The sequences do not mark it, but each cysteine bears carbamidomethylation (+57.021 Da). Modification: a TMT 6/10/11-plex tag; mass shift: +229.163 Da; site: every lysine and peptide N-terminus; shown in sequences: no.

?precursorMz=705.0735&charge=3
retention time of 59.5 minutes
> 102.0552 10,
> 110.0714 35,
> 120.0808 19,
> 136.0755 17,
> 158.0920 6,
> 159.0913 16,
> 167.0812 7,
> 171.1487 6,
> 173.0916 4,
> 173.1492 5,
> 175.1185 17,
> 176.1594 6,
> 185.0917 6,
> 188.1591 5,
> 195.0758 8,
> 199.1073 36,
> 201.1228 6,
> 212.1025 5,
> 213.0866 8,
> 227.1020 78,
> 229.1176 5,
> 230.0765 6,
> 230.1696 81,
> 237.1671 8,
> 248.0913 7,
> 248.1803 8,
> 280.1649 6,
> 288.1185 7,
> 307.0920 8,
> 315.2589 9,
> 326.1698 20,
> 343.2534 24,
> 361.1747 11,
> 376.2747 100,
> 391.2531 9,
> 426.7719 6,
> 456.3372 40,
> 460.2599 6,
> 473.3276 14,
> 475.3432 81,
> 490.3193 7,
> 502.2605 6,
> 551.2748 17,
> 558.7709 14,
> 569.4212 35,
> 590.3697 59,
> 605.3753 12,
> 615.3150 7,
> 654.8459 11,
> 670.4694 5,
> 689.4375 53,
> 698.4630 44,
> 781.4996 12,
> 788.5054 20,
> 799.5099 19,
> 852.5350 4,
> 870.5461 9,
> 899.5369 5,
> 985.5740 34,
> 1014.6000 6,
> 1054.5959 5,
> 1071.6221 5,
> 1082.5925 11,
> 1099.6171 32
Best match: LLLETADNPEVVDVK [0.99]
Modified residues: only the fixed ones | Elemental formula: C89[13C]8H163N19[15N]2O30 | Calculated monoisotopic mass: 2112.2084 Da | Precursor mass error: -4.6 ppm | Explained intensity: 73% | Cleavages seen: 13 of 14 | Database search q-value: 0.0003 | Order not shown by the fragments: P9-E10
Marked peaks: y1 376.2747, y2 475.3432, y3 590.3697, y4 689.4375, y5 788.5054, y7 1014.6000, b1 343.2534, b2 456.3372, b3 569.4212, b4 698.4630, b5 799.5099, b6 870.5461, b7 985.5740, b8 1099.6171, y6-18 899.5369, b5-18 781.4996, b6-18 852.5350, b8-17 1082.5925, a1 315.2589, a4 670.4694, a8 1071.6221, TA internal 173.0916, PE-28 internal 199.1073, EV-28 internal 201.1228, NP internal 212.1025, PE internal 227.1020, EV internal 229.1176, DN internal 230.0765, TAD internal 288.1185, PEV internal 326.1698, E immonium 102.0552, tag ion 230.1696

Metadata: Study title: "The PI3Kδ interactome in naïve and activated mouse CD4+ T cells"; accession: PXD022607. Material from Mus musculus was analysed. Affinity purification of biotin-tagged PI3K p110δ from primary mouse CD4+ T cells, compared with control purifications from BirA-only mice, identifies the p110δ interactome. Purifications from unstimulated and TCR-stimulated cells were compared, and the interactome of naïve CD4+ T cells was compared with that of IL-2-expanded T cell blasts. Three independent experiments were TMT10plex-labelled and pooled. The sample: material: CD4+ T cell blasts; extract: streptavidin affinity purification; mixed: p110δ-AviTag vs control pull-down, unstimulated vs TCR-stimulated. Digestion of the proteins employed trypsin. Precursors were fragmented using HCD; instrument: Q Exactive Plus.